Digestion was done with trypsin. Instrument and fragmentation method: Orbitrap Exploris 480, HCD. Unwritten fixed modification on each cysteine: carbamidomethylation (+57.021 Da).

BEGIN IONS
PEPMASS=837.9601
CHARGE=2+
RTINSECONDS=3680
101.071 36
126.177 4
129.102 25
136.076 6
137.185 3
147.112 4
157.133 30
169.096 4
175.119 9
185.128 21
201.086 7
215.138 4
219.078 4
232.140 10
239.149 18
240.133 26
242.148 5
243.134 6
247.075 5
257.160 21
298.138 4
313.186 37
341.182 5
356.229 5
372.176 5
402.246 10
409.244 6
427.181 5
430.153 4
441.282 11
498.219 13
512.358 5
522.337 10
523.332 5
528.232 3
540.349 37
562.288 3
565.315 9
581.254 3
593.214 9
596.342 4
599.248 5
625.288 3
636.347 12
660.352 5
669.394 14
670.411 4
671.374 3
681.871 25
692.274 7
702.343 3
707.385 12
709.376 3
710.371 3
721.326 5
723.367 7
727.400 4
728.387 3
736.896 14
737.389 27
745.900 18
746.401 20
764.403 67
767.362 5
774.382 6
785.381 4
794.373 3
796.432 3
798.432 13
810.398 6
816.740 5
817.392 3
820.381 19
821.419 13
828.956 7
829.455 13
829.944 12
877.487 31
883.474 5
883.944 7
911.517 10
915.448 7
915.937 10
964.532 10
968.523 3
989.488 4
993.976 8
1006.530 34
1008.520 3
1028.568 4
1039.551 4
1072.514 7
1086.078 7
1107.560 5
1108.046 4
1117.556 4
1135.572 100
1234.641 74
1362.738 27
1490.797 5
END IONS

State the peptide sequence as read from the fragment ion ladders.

The precursor is at m/z 837.9601, its charge is 2+, and its neutral mass is 1673.906 Da.

y-ion ladder, read starting at the C-terminus, from H2O plus a proton (19.018):
y1 175.119: +156.101 = R
y2 232.140: +57.021 = G
y4 402.246: +170.106 = possibly A + V, or G + L/I
y6 636.347: +234.101 = possibly A + Y, or F + S, or H + P
y7 707.385: +71.038 = A
y8 764.403: +57.018 = G
y9 877.487: +113.084 = L/I
y10 1006.530: +129.043 = E
y11 1135.572: +129.042 = E
y12 1234.641: +99.069 = V
y13 1362.738: +128.097 = K
y14 1490.797: +128.059 = Q
From the end of the y ladder to the whole peptide (MH+): 184.12 = possibly A + L/I

The b series is read from the N-terminus and starts from a proton (1.007):
b2 185.128: +184.121 = possibly A + L/I
b3 313.186: +128.058 = Q
b4 441.282: +128.096 = K
b5 540.349: +99.067 = V
b6 669.394: +129.045 = E
b7 798.432: +129.038 = E
b8 911.517: +113.085 = L/I

What the steps support is (184.121 Da)QKVEELGA(234.101 Da)(170.106 Da)GR; they leave the rest open. Each L may be isoleucine.

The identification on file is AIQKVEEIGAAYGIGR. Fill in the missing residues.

The gap of 184.121 is AI, calculated 184.121.
The gap of 234.101 is AY, calculated 234.100.
The gap of 170.106 is GI, calculated 170.106.
Whole peptide: calculated 1673.910 Da, measured 1673.906.

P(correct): 99%
Fragment matches: 1135.572 y11, 1234.641 y12, 764.403 y8, 540.349 b5, 313.186 b3, 101.071 imm(Q), 1006.530 y10, 877.487 y9, 157.133 a2, 1362.738 y13, 737.389 y14-NH3(2+), 681.871 y13(2+), 257.160 int QK, 185.128 b2, 746.401 y14(2+) isotope, 745.900 y14(2+), 736.896 y14-H2O(2+), 669.394 b6, 829.455 precursor-NH3(2+), 798.432 b7, 707.385 y7, 636.347 y6, 441.282 b4, 232.140 y2, 402.246 y4, 522.337 b5-H2O, 911.517 b8, 175.119 y1, 828.956 precursor-H2O(2+), 136.076 imm(Y), 243.134 int EI, 372.176 int EEI, 356.229 int QKV, 1490.797 y14, 512.358 a5, 242.148 int IQ, 1117.556 y11-H2O, 215.138 int EI-CO